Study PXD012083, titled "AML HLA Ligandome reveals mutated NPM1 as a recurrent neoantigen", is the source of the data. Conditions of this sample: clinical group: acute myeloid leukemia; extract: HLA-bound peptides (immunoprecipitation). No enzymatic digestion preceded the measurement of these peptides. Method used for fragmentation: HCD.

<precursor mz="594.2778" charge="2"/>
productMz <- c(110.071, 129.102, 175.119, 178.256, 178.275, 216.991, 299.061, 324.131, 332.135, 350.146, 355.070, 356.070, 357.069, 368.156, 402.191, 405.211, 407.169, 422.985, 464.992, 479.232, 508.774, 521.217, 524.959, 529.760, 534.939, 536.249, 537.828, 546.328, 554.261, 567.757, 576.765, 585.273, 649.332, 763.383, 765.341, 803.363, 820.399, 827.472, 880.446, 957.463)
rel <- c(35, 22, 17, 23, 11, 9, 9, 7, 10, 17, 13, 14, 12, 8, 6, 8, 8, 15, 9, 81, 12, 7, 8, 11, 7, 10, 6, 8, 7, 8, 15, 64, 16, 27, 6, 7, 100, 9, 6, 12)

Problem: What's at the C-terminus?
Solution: Arginine, R.

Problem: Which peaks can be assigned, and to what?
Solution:
- 175.119: y1 +R
- 405.211: y3 +TE
- 536.249: y4 +M
- 649.332: y5 +L
- 763.383: y6 +N
- 820.399: y7 +G
- 957.463: y8 +H
- 479.232: y8++
- 529.760: y9++ +T
- 368.156: b3 +ETH
- 803.363: y7-NH3
- 402.191: y7-NH3++
- 350.146: b3-H2O
- 407.169: b4-H2O
- 521.217: b5-H2O
- 765.341: b7-H2O
- 585.273: prec-H2O++
- 110.071: imm H

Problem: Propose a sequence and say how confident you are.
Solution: {"ETHGNLMTER": 0.99}